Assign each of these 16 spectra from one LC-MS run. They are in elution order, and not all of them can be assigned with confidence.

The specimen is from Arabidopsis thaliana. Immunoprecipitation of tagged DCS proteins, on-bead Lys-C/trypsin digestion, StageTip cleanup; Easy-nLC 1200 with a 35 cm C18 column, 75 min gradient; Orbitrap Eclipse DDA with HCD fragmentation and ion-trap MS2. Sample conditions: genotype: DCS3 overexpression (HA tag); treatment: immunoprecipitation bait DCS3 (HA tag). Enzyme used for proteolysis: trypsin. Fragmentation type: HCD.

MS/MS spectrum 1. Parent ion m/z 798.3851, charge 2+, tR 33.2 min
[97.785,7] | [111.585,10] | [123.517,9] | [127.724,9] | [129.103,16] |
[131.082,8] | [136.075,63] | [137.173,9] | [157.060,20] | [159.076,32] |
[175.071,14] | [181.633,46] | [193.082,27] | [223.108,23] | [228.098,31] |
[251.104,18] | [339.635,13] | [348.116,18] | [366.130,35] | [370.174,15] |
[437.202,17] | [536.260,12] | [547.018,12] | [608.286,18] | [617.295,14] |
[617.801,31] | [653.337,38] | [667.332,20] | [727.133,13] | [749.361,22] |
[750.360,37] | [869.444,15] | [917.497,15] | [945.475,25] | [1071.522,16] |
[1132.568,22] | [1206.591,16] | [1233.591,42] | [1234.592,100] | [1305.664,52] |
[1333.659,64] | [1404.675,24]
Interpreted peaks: 136.075 immonium Y, 175.071 y2-H2O, 193.082 y2, 223.108 a2, 251.104 b2, 348.116 b3-H2O, 366.130 b3, 536.260 b10-H2O++, 608.286 b12-H2O++, 617.295 b12++, 749.361 b6, 750.360 y9, 945.475 b8, 1071.522 b10-H2O, 1233.591 b12
Best hit: YSDVQRPVSGSGVASS
Confidence: fairly high, 90%
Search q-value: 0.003
Order not fixed by the main ion series: Y1-S2, V4-R6, S9-G12, V13-A14

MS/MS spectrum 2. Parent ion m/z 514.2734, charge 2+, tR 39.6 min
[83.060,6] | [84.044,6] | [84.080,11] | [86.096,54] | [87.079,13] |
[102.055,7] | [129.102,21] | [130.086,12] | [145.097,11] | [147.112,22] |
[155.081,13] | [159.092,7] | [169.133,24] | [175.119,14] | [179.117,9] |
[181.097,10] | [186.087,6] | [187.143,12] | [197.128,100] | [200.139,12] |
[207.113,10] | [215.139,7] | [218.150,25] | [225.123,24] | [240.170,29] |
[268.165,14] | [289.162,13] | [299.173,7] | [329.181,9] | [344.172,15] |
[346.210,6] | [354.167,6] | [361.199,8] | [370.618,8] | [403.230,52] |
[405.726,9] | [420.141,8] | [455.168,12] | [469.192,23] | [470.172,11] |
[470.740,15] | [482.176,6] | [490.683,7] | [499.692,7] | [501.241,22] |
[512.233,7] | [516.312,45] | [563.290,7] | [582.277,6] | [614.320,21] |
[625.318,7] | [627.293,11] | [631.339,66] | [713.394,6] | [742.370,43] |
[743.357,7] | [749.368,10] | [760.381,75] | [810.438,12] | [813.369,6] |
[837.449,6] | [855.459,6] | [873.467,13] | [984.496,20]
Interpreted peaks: 84.044 immonium E-H2O, 86.096 immonium L/I, 102.055 immonium E, 155.081 b2, 169.133 int T[Dehydrated]L-CO, 175.119 y1, 179.117 int T[Dehydrated]L-H2O, 197.128 int T[Dehydrated]L, 240.170 a3, 268.165 b3, 403.230 y3, 512.233 b5, 516.312 y4, 625.318 b6, 631.339 y5, 742.370 y6-H2O, 743.357 y6-NH3, 760.381 y6, 855.459 y7-H2O, 873.467 y7
Best hit: AT[Dehydrated]LEDLDLR
Confidence: fairly high, 85%
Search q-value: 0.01
Order not fixed by the main ion series: A1-T2, D7-L8

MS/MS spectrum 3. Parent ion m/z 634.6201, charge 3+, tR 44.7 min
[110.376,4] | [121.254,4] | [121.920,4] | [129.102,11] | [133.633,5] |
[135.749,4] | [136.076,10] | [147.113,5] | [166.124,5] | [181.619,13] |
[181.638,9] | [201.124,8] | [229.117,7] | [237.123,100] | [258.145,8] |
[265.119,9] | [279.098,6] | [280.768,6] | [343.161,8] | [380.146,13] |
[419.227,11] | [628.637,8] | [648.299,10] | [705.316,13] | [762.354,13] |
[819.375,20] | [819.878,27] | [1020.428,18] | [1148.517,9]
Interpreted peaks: 129.102 y1-H2O, 136.076 immonium Y, 147.113 y1, 201.124 int DL-CO, 229.117 int DL, 237.123 a2, 258.145 y2-NH3, 265.119 b2, 279.098 int YD, 343.161 int DLN, 380.146 b3, 419.227 y4, 648.299 y6, 705.316 y12++, 819.375 y14++, 819.878 y14++ isotope, 1020.428 y9, 1148.517 y10
Best hit: TYDLNFKEENNN[Deamidated]GSQK
Confidence: medium, 80%
Could also be: TYDLNFKEEN[Deamidated]NNGSQK (very low, 10%); TYDLNFKEENN[Deamidated]NGSQK (very low, 10%)
Too few site-determining ions to place the modification firmly.

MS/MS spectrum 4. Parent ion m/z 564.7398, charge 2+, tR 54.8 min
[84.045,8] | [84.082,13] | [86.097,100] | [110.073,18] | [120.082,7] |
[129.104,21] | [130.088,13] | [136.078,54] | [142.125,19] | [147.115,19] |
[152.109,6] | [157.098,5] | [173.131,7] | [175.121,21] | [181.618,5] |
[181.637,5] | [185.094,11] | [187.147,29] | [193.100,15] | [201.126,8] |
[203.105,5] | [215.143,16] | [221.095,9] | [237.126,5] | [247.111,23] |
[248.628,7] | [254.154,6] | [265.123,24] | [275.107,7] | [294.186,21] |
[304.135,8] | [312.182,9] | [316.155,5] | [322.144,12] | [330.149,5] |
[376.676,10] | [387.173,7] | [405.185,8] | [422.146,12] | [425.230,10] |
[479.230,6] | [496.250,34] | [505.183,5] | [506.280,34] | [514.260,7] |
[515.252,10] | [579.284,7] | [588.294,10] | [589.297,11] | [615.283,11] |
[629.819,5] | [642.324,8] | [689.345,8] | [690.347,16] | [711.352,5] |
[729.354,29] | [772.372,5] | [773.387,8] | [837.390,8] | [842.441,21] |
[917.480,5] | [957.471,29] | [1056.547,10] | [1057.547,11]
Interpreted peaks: 84.045 immonium E-H2O, 84.082 immonium K-NH3, 120.082 immonium F, 129.104 y1-H2O, 130.088 y1-NH3, 136.078 immonium Y, 147.115 y1, 265.123 a2, 275.107 b2-H2O, 294.186 y2, 422.146 b3-H2O, 425.230 y3, 588.294 y4, 689.345 y5
Best hit: EYM[Oxidation]TYMFK
Confidence: fairly high, 95%
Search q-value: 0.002
Order not fixed by the main ion series: E1-M3

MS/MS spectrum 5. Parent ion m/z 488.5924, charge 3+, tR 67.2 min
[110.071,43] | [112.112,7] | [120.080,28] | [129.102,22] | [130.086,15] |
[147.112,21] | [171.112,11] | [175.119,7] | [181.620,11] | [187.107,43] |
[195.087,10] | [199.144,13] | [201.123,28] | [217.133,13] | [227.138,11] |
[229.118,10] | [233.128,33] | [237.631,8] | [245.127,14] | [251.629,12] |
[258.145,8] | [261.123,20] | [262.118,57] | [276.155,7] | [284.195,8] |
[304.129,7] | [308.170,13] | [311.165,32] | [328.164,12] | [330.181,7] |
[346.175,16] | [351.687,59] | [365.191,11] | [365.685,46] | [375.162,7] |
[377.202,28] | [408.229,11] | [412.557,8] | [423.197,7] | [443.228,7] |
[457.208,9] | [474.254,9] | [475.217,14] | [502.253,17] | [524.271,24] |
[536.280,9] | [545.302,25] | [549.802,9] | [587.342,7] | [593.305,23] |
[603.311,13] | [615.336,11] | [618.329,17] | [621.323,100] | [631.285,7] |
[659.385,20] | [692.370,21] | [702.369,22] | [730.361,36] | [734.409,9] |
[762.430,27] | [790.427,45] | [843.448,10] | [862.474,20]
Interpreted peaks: 110.071 immonium H, 120.080 immonium F, 129.102 y1-H2O, 130.086 y1-NH3, 147.112 y1, 171.112 int GL, 195.087 int HG, 201.123 a2, 217.133 int PF-CO, 229.118 b2, 245.127 int PF, 258.145 y2-H2O, 276.155 y2, 308.170 int HGL, 311.165 y5++, 328.164 int PFT-H2O, 346.175 int PFT, 365.191 int HGLG, 365.685 b7++, 377.202 y3, 412.557 y11+++, 423.197 b4, 475.217 int PFTE, 524.271 y4, 536.280 b5, 549.802 y10++, 593.305 b6, 603.311 y5-H2O, 618.329 y11++, 621.323 y5, 702.369 a7, 730.361 b7, 734.409 y6, 843.448 b8
Best hit: VEHGLGHLPFTEK
Confidence: high, 99%
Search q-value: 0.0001
Order not fixed by the main ion series: V1-E2

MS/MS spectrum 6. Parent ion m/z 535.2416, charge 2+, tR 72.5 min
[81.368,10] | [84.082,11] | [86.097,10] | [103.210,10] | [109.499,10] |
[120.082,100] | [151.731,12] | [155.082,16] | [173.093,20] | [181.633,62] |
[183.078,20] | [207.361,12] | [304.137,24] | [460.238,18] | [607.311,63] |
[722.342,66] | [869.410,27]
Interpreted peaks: 120.082 immonium F, 155.082 int PG, 173.093 a2, 183.078 b2-H2O, 304.137 y3, 460.238 y4, 607.311 y5, 722.342 y6, 869.410 y7
Best hit: EAFDFRPGM
Confidence: high, 99%
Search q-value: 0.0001
Order not fixed by the main ion series: E1-A2, P7-M9

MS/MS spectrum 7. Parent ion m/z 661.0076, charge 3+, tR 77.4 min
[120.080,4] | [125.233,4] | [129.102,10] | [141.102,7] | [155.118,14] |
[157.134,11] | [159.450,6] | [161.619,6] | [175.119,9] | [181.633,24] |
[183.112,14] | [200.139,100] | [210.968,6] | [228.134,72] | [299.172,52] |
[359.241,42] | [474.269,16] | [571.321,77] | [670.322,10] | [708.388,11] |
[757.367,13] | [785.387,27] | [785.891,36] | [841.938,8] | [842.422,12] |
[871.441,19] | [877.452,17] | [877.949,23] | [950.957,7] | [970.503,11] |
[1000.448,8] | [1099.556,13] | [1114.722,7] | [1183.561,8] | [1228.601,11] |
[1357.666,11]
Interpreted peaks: 175.119 y1, 200.139 a2, 228.134 b2, 299.172 b3, 359.241 y3, 474.269 y4, 571.321 y5, 670.322 y11-NH3++, 708.388 y6, 785.387 y14++, 785.891 y14++ isotope, 841.938 y15++, 871.441 y7, 877.452 y16++, 877.949 y16++ isotope, 970.503 y8, 1099.556 y9, 1228.601 y10
Best hit: NIAIGGVQEEVYHPN[Deamidated]ALR
Confidence: high, 99%
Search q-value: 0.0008
Order not fixed by the main ion series: N1-I2, G5-Q8, A16-L17

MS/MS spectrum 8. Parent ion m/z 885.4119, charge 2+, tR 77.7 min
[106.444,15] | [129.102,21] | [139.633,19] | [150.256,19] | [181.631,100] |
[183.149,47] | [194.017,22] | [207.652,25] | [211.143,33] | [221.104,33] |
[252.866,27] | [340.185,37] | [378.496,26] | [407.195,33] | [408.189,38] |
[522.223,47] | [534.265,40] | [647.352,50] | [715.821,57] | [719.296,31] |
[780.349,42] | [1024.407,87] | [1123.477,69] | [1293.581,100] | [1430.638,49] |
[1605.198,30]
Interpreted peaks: 129.102 y1-H2O, 183.149 a2, 211.143 b2, 340.185 b3, 407.195 y3, 522.223 y4, 534.265 b5, 647.352 b6, 715.821 y12++, 780.349 y13++, 1024.407 y8, 1123.477 y9, 1293.581 y11, 1430.638 y12
Best hit: PIEHGIVSNWDDMEK
Confidence: high, 99%
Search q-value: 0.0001
Order not fixed by the main ion series: P1-I2, S8-D11, M13-K15

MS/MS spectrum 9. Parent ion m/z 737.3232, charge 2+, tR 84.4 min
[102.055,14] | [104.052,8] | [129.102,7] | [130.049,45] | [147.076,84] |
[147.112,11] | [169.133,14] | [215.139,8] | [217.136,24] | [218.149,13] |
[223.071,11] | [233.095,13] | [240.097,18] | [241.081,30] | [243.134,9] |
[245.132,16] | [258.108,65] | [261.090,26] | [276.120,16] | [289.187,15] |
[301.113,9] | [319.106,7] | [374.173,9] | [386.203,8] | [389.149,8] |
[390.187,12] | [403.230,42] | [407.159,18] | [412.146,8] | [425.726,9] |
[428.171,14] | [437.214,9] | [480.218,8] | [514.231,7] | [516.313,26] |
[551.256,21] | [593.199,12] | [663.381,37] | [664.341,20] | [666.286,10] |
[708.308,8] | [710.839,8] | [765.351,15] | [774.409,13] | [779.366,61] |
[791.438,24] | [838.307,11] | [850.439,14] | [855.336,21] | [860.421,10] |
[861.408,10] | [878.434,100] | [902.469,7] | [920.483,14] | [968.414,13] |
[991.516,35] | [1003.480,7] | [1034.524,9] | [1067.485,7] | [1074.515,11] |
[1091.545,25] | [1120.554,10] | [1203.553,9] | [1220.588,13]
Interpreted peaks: 102.055 immonium E, 104.052 immonium M, 130.049 y1-NH3, 147.076 y1, 217.136 a2, 245.132 b2, 258.108 y2-H2O, 276.120 y2, 319.106 int GNM[Oxidation], 374.173 b3, 389.149 y3-H2O, 407.159 y3, 708.308 b6, 838.307 b7-NH3, 855.336 b7, 968.414 b8, 1067.485 b9
Best hit: LMEYGNM[Oxidation]LVMEQ
Confidence: high, 99%
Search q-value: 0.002
Order not fixed by the main ion series: L1-M2, Y4-N6

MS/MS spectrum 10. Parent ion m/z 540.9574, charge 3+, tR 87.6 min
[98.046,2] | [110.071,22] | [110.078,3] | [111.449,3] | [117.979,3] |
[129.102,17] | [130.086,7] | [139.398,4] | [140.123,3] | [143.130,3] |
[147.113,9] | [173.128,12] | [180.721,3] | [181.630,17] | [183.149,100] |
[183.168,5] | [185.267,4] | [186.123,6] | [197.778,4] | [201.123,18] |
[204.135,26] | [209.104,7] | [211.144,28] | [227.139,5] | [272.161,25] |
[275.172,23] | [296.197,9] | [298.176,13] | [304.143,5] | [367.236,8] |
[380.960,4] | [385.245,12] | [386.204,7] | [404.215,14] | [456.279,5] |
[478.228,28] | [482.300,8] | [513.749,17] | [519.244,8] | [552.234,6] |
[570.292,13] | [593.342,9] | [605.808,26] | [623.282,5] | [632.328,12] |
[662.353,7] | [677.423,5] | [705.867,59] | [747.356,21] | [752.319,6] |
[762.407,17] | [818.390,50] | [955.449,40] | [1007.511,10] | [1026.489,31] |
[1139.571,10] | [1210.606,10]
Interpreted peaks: 110.071 immonium H, 129.102 y1-H2O, 130.086 y1-NH3, 147.113 y1, 173.128 int LS-CO, 183.149 a2, 186.123 y2-H2O, 201.123 int LS, 204.135 y2, 209.104 int AH, 211.144 b2, 272.161 int SLA, 275.172 y3, 298.176 b3, 385.245 int LSLA, 386.204 y4-H2O, 404.215 y4, 478.228 y9++, 482.300 b5, 513.749 y10++, 519.244 y5, 570.292 y11++, 605.808 y12++, 632.328 y6, 662.353 y13++, 705.867 y14++, 747.356 y7, 762.407 y15++, 818.390 y8, 955.449 y9, 1026.489 y10, 1139.571 y11, 1210.606 y12
Best hit: PLSLALAHADIDEAGK
Confidence: high, 99%
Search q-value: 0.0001
Order not fixed by the main ion series: none

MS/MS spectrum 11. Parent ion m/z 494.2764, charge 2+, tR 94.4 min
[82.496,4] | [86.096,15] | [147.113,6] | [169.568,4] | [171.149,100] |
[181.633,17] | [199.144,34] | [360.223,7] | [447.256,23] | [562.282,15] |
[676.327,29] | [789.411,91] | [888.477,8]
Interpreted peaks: 86.096 immonium L/I, 147.113 y1, 171.149 a2, 199.144 b2, 360.223 y4, 447.256 y5, 562.282 y6, 676.327 y7, 789.411 y8, 888.477 y9
Best hit: VVLNDSGGVK
Confidence: high, 99%
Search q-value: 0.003
Order not fixed by the main ion series: G7-V9

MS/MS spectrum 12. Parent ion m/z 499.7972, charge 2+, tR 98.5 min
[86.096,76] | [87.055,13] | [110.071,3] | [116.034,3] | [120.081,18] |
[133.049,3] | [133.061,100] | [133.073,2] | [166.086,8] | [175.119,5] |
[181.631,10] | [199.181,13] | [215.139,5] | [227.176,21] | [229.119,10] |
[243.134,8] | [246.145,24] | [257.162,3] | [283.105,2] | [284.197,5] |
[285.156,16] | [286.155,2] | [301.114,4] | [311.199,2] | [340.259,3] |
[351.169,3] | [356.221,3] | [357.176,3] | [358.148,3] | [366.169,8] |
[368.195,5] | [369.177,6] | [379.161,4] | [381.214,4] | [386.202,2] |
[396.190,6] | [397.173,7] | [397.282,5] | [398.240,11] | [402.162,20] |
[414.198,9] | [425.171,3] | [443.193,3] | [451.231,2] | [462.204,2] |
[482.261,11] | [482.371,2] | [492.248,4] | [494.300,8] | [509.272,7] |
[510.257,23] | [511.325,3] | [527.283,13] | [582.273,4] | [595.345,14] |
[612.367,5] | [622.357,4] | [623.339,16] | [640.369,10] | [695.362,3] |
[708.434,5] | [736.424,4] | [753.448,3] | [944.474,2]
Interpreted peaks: 86.096 immonium L/I, 87.055 immonium N, 116.034 y1-NH3, 133.061 y1, 199.181 int LL-CO, 215.139 a2, 227.176 int LL, 229.119 y2-NH3, 243.134 b2, 246.145 y2, 283.105 int ENG-H2O, 284.197 int GLL, 285.156 int NGL, 301.114 int ENG, 340.259 int LLL, 357.176 b3, 386.202 a4, 396.190 b4-H2O, 397.173 b4-NH3, 397.282 int GLLL, 398.240 int NGLL, 414.198 b4, 509.272 b5-H2O, 510.257 b5-NH3, 527.283 b5, 612.367 a6, 622.357 b6-H2O, 623.339 b6-NH3, 640.369 b6, 736.424 b7-NH3, 753.448 b7
Best hit: IENGLLLLN
Confidence: high, 99%
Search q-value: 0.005
Order not fixed by the main ion series: I1-E2

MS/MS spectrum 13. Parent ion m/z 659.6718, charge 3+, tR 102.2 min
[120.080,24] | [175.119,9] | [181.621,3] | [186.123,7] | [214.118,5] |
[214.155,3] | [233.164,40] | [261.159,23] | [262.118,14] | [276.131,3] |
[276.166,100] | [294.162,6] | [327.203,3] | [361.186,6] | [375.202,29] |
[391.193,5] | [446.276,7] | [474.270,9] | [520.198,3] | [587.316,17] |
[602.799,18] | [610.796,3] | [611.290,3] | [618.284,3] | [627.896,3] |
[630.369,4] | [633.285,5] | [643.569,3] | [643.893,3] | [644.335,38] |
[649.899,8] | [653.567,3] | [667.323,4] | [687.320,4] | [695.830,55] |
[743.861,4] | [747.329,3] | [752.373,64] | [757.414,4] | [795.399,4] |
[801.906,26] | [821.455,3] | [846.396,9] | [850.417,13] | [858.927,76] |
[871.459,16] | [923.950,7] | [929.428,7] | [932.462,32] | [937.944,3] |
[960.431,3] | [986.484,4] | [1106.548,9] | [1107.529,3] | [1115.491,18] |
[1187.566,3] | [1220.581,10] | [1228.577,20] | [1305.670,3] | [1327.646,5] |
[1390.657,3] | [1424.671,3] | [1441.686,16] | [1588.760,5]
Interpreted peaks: 120.080 immonium F, 175.119 y1, 186.123 int NV-CO, 214.118 int NV, 233.164 a2, 261.159 b2, 262.118 int FN, 276.166 y2, 294.162 y5++, 327.203 int NVL, 361.186 int FNV, 375.202 b3, 391.193 y3, 446.276 a4, 474.270 b4, 587.316 y5, 602.799 y11++, 618.284 int PVD[Cation:Na]NLG, 644.335 y6, 667.323 y12++, 687.320 y13-NH3++, 695.830 y13++, 743.861 y14-NH3++, 752.373 y14++, 757.414 y7, 801.906 y15++, 850.417 y16-NH3++, 858.927 y16++, 871.459 y8, 923.950 y17-NH3++, 932.462 y17++, 1106.548 b10, 1107.529 y10, 1187.566 y11-NH3, 1220.581 b11, 1390.657 y13
Best hit: IFNVLGEPVDNLGPVDTR + a sodium ion in place of a proton (+21.982 Da) (site open)
Confidence: fairly high, 90%

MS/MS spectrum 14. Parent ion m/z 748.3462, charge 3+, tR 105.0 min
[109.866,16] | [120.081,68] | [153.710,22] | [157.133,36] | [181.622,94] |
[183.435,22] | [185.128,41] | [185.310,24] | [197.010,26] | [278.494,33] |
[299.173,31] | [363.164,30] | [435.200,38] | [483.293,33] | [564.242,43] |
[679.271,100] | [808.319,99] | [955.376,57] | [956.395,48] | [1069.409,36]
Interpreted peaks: 120.081 immonium F, 157.133 a2, 185.128 b2, 299.173 int LNA, 363.164 int FSQ, 435.200 y3, 483.293 b5, 564.242 y4, 679.271 y5, 808.319 y6, 955.376 y7, 1069.409 y8
Best hit: ALLNALDFSQTNFEN[Deamidated]EMER
Confidence: fairly high, 90%
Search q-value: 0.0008
Order not fixed by the main ion series: A1-L2, L3-A5, L6-T11, M17-R19

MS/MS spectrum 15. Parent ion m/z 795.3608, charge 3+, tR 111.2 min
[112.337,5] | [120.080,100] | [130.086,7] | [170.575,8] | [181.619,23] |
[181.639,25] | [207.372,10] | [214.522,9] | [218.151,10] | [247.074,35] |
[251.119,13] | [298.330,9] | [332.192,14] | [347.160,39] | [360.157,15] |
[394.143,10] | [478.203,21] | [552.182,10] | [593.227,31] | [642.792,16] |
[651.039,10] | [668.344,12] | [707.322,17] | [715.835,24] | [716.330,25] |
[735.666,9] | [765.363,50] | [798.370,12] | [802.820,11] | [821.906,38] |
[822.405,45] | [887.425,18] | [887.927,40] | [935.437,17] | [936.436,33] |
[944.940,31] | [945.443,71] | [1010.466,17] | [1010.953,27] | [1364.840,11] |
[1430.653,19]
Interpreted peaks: -
Best hit: none found

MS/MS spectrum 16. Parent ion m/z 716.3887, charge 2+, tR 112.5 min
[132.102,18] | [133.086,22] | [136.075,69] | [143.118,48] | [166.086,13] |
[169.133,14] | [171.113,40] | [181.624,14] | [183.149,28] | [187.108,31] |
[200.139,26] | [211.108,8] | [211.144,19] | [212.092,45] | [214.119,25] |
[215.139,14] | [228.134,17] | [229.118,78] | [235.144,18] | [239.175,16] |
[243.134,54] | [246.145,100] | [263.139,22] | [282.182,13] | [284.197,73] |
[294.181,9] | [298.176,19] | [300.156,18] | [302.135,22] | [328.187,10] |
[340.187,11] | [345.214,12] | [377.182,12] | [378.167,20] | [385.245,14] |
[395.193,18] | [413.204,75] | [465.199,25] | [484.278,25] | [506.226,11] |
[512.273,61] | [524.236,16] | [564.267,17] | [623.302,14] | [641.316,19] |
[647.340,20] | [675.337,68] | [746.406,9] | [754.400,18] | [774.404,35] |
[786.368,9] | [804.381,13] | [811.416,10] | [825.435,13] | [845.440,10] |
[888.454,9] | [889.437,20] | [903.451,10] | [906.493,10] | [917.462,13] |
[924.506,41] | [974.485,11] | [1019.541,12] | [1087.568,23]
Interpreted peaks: 132.102 y1, 136.075 immonium Y, 143.118 a2, 171.113 b2, 228.134 y2-H2O, 229.118 y2-NH3, 246.145 y2, 284.197 b3, 298.176 int PIS, 302.135 int SDV, 328.187 y3-NH3, 340.187 int IEP, 345.214 y3, 377.182 int YVN, 378.167 int DVY, 413.204 int PISD, 465.199 int SDVY, 512.273 int PISDV, 675.337 int PISDVY, 825.435 b8, 906.493 b9-H2O, 924.506 b9, 1019.541 y9, 1087.568 b10
Best hit: GIIEPISDVYVNL
Confidence: high, 99%
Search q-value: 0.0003
Order not fixed by the main ion series: G1-I2, P5-D8